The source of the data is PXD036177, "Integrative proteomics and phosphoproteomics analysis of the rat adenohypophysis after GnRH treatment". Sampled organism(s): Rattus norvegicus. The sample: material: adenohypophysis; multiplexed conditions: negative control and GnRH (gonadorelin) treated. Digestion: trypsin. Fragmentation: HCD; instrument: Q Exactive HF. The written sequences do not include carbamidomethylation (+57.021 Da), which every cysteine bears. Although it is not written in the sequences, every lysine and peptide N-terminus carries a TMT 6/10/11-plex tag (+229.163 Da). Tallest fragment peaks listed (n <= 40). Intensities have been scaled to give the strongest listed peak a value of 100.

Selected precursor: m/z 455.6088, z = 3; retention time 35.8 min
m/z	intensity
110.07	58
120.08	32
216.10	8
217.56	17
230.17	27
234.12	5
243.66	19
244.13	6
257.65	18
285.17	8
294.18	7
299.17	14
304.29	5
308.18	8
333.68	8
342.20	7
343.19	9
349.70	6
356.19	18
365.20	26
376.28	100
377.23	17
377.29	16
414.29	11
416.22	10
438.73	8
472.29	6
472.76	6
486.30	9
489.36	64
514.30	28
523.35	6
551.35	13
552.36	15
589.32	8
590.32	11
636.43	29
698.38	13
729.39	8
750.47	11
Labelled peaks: 110.07 [H immonium], 120.08 [F immonium], 216.10 [int. TN], 230.17 [tag ion], 257.65 [b2++], 299.17 [b3-H2O++], 308.18 [b3++], 356.19 [b4-H2O++], 365.20 [b4++], 376.28 [y1], 438.73 [b5++], 486.30 [a2], 489.36 [y2], 514.30 [b2], 636.43 [y3], 729.39 [b4], 750.47 [y4]
Likeliest peptide: FHTNFLK, 0.99
Theoretical neutral mass: 1363.8018 Da
Mass error: +2.0 ppm
Bond coverage: 5 of 6